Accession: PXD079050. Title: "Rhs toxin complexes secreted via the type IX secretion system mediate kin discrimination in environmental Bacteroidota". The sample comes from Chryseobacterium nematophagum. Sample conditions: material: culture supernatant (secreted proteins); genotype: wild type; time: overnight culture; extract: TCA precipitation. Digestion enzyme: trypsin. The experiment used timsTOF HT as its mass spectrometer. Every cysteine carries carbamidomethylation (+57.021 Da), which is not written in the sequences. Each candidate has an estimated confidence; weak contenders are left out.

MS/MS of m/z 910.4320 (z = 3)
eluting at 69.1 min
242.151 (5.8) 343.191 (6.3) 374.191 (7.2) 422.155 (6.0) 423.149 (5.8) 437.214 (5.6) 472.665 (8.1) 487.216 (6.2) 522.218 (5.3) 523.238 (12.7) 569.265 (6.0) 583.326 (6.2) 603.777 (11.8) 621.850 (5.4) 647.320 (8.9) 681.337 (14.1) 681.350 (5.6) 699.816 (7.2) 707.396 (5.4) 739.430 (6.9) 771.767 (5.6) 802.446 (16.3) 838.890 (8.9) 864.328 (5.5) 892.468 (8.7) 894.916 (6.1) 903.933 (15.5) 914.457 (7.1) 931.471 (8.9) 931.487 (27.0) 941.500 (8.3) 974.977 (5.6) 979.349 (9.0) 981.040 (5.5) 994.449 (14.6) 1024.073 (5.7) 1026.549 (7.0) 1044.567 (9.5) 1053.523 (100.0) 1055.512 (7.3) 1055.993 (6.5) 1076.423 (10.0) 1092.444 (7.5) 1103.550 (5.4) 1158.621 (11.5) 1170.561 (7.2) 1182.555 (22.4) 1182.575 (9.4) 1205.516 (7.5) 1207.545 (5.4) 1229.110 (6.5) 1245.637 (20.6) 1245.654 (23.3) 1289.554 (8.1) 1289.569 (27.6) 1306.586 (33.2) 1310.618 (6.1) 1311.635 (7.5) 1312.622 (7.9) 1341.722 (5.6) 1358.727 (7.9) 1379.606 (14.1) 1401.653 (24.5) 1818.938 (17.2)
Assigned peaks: 1053.523: y8, 1306.586: b11, 1401.653: b12-H2O, 1182.555: y9, 681.337: y5, 979.349: b8, 1289.554: b11-NH3, 1092.444: b9, 1205.516: b10, 1310.618: y10, 422.155: b3, 437.214: y3, 864.328: b7
Suggested sequence: NFCVNNDDILTLQEPFQLMFDR (99%)
Theoretical neutral mass: 2728.2625 Da | Error: +4.3 ppm | Cleavages seen: 11 of 21 | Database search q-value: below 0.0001 | Measured neutral mass: 2728.274 Da